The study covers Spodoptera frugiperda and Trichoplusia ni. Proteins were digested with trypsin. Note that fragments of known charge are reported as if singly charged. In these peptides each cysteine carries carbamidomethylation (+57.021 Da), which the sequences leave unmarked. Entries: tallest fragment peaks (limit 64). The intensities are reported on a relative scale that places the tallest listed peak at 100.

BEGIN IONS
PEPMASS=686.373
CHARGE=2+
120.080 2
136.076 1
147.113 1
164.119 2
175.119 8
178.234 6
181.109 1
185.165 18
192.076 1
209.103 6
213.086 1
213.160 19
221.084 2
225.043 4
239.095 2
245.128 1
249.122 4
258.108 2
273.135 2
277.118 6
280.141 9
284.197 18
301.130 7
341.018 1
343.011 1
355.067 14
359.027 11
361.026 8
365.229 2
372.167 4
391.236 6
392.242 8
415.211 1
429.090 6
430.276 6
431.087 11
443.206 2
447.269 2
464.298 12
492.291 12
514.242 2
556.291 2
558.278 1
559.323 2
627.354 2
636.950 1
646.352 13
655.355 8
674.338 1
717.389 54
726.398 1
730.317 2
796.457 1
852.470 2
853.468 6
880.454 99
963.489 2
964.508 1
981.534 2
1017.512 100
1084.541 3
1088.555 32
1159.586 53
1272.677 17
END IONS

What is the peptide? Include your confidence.
VLAAHYASEAALR
ID confidence: 99%

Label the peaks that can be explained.
1017.512	y9
880.454	y8
717.389	y7
1159.586	y11
1088.555	y10
213.160	b2
185.165	a2
284.197	b3
1272.677	y12
646.352	y6
464.298	a5
492.291	b5
280.141	internal AAH
655.355	b6
175.119	y1
301.130	internal HY
430.276	y4
209.103	internal AH
372.167	internal AHY
1084.541	b11
273.135	internal HY-CO
559.323	y5
443.206	internal AAHY
136.076	imm Y
181.109	internal AH-CO
726.398	b7

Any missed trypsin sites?
Missed sites: 0.

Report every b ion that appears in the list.
b2, b3, b5, b6, b7 and b11.

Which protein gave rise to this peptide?
Proliferation-associated protein 2G4 (LOC113500761, A0A7E5W9Y2, Trichoplusia ni), residues 139 to 151.